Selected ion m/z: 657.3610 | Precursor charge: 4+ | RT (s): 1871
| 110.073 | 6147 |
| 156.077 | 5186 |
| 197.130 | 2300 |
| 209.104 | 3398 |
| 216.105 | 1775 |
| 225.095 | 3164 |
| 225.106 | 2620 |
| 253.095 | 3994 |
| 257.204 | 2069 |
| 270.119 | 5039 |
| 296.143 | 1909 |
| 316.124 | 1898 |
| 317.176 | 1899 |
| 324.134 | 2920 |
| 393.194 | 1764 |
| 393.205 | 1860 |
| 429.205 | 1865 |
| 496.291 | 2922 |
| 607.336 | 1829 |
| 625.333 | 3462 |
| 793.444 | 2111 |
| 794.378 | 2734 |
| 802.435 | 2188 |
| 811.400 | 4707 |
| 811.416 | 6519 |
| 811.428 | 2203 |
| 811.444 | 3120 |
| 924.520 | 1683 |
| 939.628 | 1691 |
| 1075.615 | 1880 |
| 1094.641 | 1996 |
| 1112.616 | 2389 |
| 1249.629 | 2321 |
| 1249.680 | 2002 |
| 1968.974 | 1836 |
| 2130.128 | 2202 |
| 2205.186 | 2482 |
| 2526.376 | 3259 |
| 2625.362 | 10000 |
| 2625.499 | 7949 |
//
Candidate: VPSHAVVARTVGGKEDVIWELLNH (90%)
PTMs: none
Elemental formula: C118H188N34O34
Theoretical neutral mass: 2625.4027 Da
Precursor mass error: +4.6 ppm
Bonds covered: 7 of 23
Source protein: Serotransferrin (TF, Q29443)
Location: 269-292
Taxon: Bos taurus
Observed mass: 2625.415 Da
Residues whose order the peaks leave open: V1-P2, S3-D16, V17-I18
Matched peaks: 110.073 (H immonium), 156.077 (y1), 197.130 (b2), 209.104 (internal-HA), 225.095 (internal-SH), 253.095 (y2-17), 270.119 (y2), 393.194 (internal-PSHA), 496.291 (y4), 625.333 (y5), 794.378 (y6-17), 802.435 (b16^2), 811.416 (y6), 1249.629 (y10-18)

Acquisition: The sample comes from Homo sapiens. Recorded for this sample: run type: fraction series; strain: IHW09043; material: HLA-homozygous B lymphoblastoid cells; medium: RPMI with 15% fetal bovine serum and sodium pyruvate; extract: HLA-DQ-bound peptides (SPVL3 antibody affinity eluate); fraction: RP-HPLC fraction 25. No protease was added before measurement. Instrument | TripleTOF 5600.